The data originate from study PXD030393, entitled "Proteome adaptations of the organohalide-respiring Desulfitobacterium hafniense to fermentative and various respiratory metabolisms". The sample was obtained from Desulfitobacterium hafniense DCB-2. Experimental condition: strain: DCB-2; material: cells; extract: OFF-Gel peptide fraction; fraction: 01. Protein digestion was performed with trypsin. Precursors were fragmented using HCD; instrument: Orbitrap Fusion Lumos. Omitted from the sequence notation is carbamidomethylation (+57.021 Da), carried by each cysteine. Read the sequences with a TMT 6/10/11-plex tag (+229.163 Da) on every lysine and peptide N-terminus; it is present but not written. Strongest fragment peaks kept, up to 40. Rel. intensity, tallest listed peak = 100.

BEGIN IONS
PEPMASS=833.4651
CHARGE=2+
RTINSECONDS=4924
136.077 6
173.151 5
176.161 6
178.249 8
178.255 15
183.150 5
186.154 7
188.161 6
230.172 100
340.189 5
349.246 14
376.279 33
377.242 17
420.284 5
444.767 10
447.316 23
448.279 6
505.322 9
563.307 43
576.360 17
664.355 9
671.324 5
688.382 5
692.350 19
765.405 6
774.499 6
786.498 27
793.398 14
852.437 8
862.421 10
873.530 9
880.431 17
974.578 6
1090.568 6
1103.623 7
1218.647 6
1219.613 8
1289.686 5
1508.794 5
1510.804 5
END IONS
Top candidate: FADETSPIEAK (prob. 99%)
Elemental formula: C69[13C]8H122N14[15N]2O24
Calculated monoisotopic mass: 1664.9027 Da
Error: +7.8 ppm
Share of listed intensity explained: 81%
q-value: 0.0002
Neutral mass: 1664.916 Da
Order not shown by the fragments: P7-I8
Marked peaks: {"y1 +K": 376.279, "y2 +A": 447.316, "y3 +E": 576.360, "y5 +PI": 786.498, "y6 +S": 873.530, "y7 +T": 974.578, "y8 +E": 1103.623, "y9 +D": 1218.647, "y10 +A": 1289.686, "b1 +F": 377.242, "b2 +A": 448.279, "b3 +D": 563.307, "b4 +E": 692.350, "b5 +T": 793.398, "b6 +S": 880.431, "b8 +PI": 1090.568, "b9 +E": 1219.613, "b6-18": 862.421, "a1": 349.246, "a2": 420.284, "a4": 664.355, "a5": 765.405, "a6": 852.437, "int PIE": 340.189, "whole tag": 230.172}